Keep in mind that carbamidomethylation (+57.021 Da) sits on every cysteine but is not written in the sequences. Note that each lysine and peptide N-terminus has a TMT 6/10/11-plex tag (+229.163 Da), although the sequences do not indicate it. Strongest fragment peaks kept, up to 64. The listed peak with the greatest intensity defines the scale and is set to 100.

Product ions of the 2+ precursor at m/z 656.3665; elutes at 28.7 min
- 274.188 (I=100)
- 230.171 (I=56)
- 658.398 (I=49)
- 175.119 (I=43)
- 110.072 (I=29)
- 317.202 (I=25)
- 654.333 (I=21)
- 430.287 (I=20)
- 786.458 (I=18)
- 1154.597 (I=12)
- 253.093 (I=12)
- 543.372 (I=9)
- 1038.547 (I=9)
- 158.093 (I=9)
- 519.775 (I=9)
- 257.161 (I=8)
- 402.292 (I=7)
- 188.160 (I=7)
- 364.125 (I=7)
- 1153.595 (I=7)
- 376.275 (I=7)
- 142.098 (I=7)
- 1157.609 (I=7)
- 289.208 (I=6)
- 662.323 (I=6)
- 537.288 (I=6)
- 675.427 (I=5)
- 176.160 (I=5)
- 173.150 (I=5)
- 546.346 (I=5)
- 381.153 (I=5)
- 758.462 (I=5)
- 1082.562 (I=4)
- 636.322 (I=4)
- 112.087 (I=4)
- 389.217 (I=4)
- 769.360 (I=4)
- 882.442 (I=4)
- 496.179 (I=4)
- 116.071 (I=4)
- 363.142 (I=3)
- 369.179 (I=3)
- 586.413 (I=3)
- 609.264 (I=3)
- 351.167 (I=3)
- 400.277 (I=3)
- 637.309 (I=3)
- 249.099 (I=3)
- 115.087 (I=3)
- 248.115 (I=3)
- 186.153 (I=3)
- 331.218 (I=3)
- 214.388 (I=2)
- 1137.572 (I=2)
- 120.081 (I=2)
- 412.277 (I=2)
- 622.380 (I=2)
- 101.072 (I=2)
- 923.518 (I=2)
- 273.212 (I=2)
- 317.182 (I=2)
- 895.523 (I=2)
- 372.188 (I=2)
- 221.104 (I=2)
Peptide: SILDQHDVR (confidence 99%)
Modifications: only the fixed ones; Theoretical neutral mass: 1310.7146 Da; Precursor error: +3.0 ppm; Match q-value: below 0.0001; From protein: Prostamide/prostaglandin F synthase (Prxl2b, Q9DB60); Location: 59-67; Measured neutral mass: 1310.718 Da
Fragment ions: 101.072 (Imm-Q) | 110.072 (Imm-H) | 112.087 (Imm-R-NH3) | 158.093 (y(1)-NH3) | 175.119 (y(1)) | 230.171 (tag ion) | 253.093 (internal-HD) | 257.161 (y(2)-NH3) | 274.188 (y(2)) | 289.208 (a(1)) | 317.202 (b(1)) | 372.188 (y(3)-NH3) | 381.153 (internal-DQH) | 389.217 (y(3)) | 402.292 (a(2)) | 412.277 (b(2)-H2O) | 430.287 (b(2)) | 496.179 (internal-DQHD) | 519.775 (b(7) 2+) | 543.372 (b(3)) | 636.322 (y(5)-H2O) | 637.309 (y(5)-NH3) | 654.333 (y(5)) | 658.398 (b(4)) | 758.462 (a(5)) | 769.360 (y(6)) | 786.458 (b(5)) | 882.442 (y(7)) | 895.523 (a(6)) | 923.518 (b(6)) | 1038.547 (b(7))

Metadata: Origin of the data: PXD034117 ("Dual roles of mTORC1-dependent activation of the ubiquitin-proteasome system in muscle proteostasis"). Organism: Mus musculus. Sample details: material: skeletal muscle. Enzyme used for proteolysis: trypsin. The instrument in this experiment was Q Exactive HF.